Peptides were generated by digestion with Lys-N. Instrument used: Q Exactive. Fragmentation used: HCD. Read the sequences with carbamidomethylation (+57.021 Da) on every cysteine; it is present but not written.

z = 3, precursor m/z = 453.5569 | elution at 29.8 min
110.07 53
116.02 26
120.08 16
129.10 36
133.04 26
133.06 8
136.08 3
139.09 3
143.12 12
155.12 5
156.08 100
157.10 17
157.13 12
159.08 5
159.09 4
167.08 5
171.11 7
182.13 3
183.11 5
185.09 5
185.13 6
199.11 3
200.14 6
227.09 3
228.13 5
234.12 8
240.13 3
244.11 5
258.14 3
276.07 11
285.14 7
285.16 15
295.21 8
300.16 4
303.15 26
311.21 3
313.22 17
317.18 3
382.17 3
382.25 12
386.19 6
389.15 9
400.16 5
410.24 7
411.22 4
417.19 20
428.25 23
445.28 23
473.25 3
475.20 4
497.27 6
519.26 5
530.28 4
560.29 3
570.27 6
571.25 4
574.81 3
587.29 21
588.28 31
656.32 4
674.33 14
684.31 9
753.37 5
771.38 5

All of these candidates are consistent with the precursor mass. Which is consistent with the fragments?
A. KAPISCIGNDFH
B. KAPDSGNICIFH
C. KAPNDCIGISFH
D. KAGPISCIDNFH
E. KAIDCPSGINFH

E, namely KAIDCPSGINFH.

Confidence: high, 99%
Peaks accounted for: 110.07 Imm-H, 120.08 Imm-F, 133.04 Imm-C(cam), 143.12 int. GI-CO, 156.08 y1, 157.10 int. PS-CO, 157.13 int. AI-CO, 167.08 int. PS-H2O, 171.11 int. GI, 182.13 b2-H2O, 183.11 b2-NH3, 185.09 int. PS, 185.13 int. AI, 200.14 b2, 228.13 int. IN, 240.13 int. SGI-H2O, 258.14 int. SGI, 276.07 int. DC, 285.14 y2-H2O, 285.16 int. GIN, 295.21 b3-H2O, 300.16 int. AID, 303.15 y2, 313.22 b3, 386.19 y7 2+, 389.15 int. IDC, 400.16 y3-NH3, 410.24 b4-H2O, 411.22 b4-NH3, 417.19 y3, 428.25 b4, 530.28 y4, 560.29 a5, 570.27 b5-H2O, 571.25 b5-NH3, 587.29 y5, 588.28 b5, 656.32 y6-H2O, 674.33 y6, 753.37 y7-H2O, 771.38 y7